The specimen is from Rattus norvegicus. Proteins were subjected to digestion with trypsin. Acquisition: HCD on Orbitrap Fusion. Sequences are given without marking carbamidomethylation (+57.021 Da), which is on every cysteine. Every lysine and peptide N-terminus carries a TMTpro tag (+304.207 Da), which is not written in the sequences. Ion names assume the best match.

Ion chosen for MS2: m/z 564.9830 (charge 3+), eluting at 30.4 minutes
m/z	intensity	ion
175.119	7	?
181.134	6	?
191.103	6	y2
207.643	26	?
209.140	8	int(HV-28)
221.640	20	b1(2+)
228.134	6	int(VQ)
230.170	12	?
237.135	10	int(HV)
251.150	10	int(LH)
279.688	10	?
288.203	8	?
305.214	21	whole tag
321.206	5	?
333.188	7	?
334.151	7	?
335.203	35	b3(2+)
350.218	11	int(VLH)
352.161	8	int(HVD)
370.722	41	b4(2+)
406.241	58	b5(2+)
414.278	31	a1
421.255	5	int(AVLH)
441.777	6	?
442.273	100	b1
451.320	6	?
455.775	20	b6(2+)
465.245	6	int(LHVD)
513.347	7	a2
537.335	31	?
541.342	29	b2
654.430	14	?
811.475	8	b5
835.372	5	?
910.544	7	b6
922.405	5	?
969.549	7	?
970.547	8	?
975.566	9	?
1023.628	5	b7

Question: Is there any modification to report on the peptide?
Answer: No modification to report.

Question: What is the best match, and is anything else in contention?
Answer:
  HVQAAVLHVDQTA: near certain

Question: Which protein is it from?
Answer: Caveolae-associated protein 2 (Cavin2, Q66H98), residues 405 to 417.

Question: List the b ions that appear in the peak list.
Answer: b1, b2, b3, b4, b5, b6 and b7.

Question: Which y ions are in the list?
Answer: y2.